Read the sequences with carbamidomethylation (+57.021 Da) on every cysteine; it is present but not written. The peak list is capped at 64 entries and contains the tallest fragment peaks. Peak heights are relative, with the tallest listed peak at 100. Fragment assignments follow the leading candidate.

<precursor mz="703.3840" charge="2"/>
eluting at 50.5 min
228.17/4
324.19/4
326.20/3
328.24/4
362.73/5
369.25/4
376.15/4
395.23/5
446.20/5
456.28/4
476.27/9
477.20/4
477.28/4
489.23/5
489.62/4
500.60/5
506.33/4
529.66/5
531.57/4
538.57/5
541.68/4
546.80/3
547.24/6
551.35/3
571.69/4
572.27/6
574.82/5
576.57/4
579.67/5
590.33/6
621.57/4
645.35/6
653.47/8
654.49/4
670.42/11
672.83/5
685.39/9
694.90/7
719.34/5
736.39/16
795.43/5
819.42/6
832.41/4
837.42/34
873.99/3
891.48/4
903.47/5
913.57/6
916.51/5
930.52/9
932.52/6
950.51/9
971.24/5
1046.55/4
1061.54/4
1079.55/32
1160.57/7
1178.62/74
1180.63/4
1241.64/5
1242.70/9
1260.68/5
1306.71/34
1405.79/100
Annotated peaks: 476.27 y4+, 736.39 y6+ +PY, 837.42 y7+ +T, 950.51 y8+ +L, 1079.55 y9+ +E, 1178.62 y10+ +V, 1306.71 y11+ +K, 228.17 b2+ +VK, 456.28 b4+ +VE, 670.42 b6+ +LT, 930.52 b8+ +PY, 819.42 y7-H2O+, 932.52 y8-H2O+, 1061.54 y9-H2O+, 645.35 y11-NH3++, 551.35 b5-H2O+, 694.90 p-NH3++, 1405.79 p+, 376.15 internal PYD, 477.20 internal TPYD, 489.23 internal PYDL
Suggested sequence: VKVELTPYDLTK (high, 90%)
Mass error: -23.4 ppm
Intensity explained: 65%
Bonds covered: 7 of 11
Measured neutral mass: 1404.753 Da

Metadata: Proteolytic enzyme: trypsin. The experiment used timsTOF Pro as its mass spectrometer.